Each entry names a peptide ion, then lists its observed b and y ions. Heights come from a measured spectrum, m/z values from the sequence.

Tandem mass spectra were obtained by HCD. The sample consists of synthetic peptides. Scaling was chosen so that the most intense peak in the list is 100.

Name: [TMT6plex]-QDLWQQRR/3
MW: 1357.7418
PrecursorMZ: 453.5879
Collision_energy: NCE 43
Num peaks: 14
175.119 41 y1+
230.143 2 y3++
294.172 2 y4++
331.220 1 y2+
358.229 22 b1+
387.212 6 y5++
443.754 23 y6++
459.279 2 y3+
473.256 100 b2+
501.267 2 y7++
586.340 17 b3+
587.337 5 y4+
772.419 2 b4+
773.417 1 y5+

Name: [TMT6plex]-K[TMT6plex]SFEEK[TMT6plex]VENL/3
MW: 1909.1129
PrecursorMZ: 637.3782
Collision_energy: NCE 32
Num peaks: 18
132.102 9 y1+
246.145 22 y2+
294.218 44 b1++
337.734 34 b2++
411.268 47 b3++
475.789 100 b4++
540.310 66 b5++
587.428 19 b1+
718.939 50 b6++
768.474 37 b7++
831.514 25 y5+
832.995 31 b8++
890.016 19 b9++
950.571 9 b4+
960.556 28 y6+
1079.614 16 b5+
1089.599 22 y7+
1323.699 19 y9+

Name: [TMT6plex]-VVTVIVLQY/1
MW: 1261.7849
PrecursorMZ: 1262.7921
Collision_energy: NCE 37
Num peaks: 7
329.239 42 b1+
428.307 43 b2+
529.355 100 b3+
628.423 97 b4+
741.507 86 b5+
840.576 33 b6+
953.660 6 b7+

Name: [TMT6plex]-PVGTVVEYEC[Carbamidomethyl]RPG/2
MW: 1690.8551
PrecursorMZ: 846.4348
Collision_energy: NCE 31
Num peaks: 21
173.092 30 y2+
327.223 5 b1+
329.193 6 y3+
426.291 44 b2+
483.313 14 b3+
489.224 73 y4+
584.361 24 b4+
683.429 33 b5+
760.392 100 b11++
781.330 36 y6+
782.497 41 b6+
910.372 11 y7+
911.540 52 b7+
1009.441 22 y8+
1074.603 14 b8+
1108.509 9 y9+
1203.646 38 b9+
1209.557 10 y10+
1266.578 32 y11+
1363.677 4 b10+
1365.647 15 y12+

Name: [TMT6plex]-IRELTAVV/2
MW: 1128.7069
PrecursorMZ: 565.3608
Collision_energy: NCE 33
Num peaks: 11
118.086 6 y1+
217.155 11 y2+
371.245 3 b4++
421.768 9 b5++
457.287 48 b6++
506.821 100 b7++
741.482 1 b4+
787.467 2 y7+
842.530 3 b5+
913.567 18 b6+
1012.635 5 b7+

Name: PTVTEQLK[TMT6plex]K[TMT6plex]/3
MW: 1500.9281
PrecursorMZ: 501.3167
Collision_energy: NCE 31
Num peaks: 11
199.108 21 b2+
298.176 5 b3+
367.270 11 y2++
376.276 18 y1+
399.224 2 b4+
423.812 14 y3++
487.842 23 y4++
552.363 33 y5++
602.887 100 y6++
652.421 89 y7++
702.945 74 y8++

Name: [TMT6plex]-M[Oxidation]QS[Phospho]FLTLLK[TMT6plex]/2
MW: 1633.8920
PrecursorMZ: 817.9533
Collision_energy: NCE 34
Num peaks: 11
376.276 100 y1+
377.206 26 b1+
489.360 48 y2+
505.264 13 b2+
602.444 34 y3+
703.492 48 y4+
816.576 23 y5+
932.415 4 b5+
963.644 30 y6+
1130.642 2 y7+
1259.631 3 b8+

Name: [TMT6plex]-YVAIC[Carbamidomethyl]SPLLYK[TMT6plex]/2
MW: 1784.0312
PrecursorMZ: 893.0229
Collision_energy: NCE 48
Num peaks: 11
376.276 27 y1+
393.234 100 b1+
492.302 66 b2+
539.339 18 y2+
563.339 63 b3+
652.423 7 y3+
676.423 16 b4+
765.507 1 y4+
836.454 8 b5+
862.560 3 y5+
923.486 4 b6+

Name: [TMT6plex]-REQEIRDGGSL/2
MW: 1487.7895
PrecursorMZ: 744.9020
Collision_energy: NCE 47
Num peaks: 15
132.102 71 y1+
219.134 64 y2+
386.271 76 b1+
443.253 31 b5++
515.314 91 b2+
521.304 67 b6++
578.817 38 b7++
604.305 100 y6+
643.372 42 b3+
679.355 36 b10++
717.389 84 y7+
772.415 93 b4+
885.499 60 b5+
974.490 24 y9+
1103.533 31 y10+

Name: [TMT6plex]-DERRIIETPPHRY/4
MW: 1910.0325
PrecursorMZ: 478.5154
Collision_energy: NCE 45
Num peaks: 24
182.081 4 y1+
238.124 2 y3++
262.819 10 b4+++
286.651 7 y4++
300.514 4 b5+++
315.674 2 b3++
335.177 5 y5++
338.182 11 y2+
345.197 100 b1+
381.222 9 b7+++
393.725 9 b4++
414.905 5 b8+++
447.256 3 b9+++
450.267 8 b5++
474.240 6 b2+
475.241 17 y3+
506.809 4 b6++
522.955 2 y12+++
571.330 10 b7++
572.294 57 y4+
577.327 1 b12+++
669.347 13 y5+
770.394 2 y6+
865.487 1 b12++

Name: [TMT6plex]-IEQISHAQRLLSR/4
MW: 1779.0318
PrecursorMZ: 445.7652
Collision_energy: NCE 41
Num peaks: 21
175.119 34 y1+
262.151 13 y2+
327.530 12 y8+++
343.254 66 b1+
375.235 12 y3+
386.743 7 y6++
422.262 45 y7++
472.297 100 b2+
488.319 18 y4+
490.791 32 y8++
504.787 2 b7++
534.307 45 y9++
590.849 8 y10++
600.355 63 b3+
646.867 2 b9++
654.878 1 y11++
713.440 7 b4+
719.400 4 y12++
772.479 2 y6+
800.472 4 b5+
843.516 2 y7+